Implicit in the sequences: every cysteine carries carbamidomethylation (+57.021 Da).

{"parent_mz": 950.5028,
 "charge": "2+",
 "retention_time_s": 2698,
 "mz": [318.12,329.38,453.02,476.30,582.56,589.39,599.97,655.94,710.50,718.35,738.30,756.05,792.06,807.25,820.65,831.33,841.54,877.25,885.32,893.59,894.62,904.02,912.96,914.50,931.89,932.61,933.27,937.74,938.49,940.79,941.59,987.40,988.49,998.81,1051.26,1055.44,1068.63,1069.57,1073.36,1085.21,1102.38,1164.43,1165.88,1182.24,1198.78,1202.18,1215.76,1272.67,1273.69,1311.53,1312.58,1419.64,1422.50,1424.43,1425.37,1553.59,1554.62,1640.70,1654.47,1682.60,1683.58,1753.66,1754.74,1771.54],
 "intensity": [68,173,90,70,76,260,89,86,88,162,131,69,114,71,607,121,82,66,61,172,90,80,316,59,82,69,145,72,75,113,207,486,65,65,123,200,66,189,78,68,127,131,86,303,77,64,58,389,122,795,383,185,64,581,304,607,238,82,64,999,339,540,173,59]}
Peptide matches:
1. LFGYFGLDRIEIEEAK (confidence 99%)
Modified residues: none
Elemental formula: C89H134N20O26
Monoisotopic mass: 1898.9778 Da
Precursor mass error: +7.0 ppm
Bonds covered: 14 of 15
Taxon: Trichococcus patagoniensis
Neutral mass: 1898.991 Da
Residues the ladder does not order: L1-F2
Fragment assignments: b14 at 1682.60, b11 at 1311.53, y14 2+ at 820.65, b13 at 1553.59, b12 at 1424.43, b15 at 1753.66, y8 at 987.40, y11 at 1272.67, b11 13C at 1312.58, b14 13C at 1683.58, b12 13C at 1425.37, b10 at 1182.24, y5 at 589.39, b13 13C at 1554.62, p-H2O 2+ at 941.59, b9 at 1069.57, y12 at 1419.64, b15 13C at 1754.74, y6 at 718.35, b10-H2O at 1164.43, y9 at 1102.38, b9-H2O at 1051.26, y11 13C at 1273.69, y7 at 831.33, y13 2+ at 792.06, a4 at 453.02, y12 2+ at 710.50, y4 at 476.30, b3 at 318.12, b15 2+ at 877.25, y8 13C at 988.49, y10 at 1215.76

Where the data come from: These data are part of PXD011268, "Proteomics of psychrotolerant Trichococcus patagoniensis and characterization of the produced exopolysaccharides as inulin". The sample was obtained from Trichococcus patagoniensis. Recorded for this sample: strain: DSM 18806T; material: cells; treatment: growth at 0 °C; extract: French press lysate, in-gel tryptic digest; fraction: gel slice b. Protease used: trypsin. MS instrument: LTQ Orbitrap | fragmentation: CID. Fragments were measured at unit resolution, so match them within 0.5 m/z.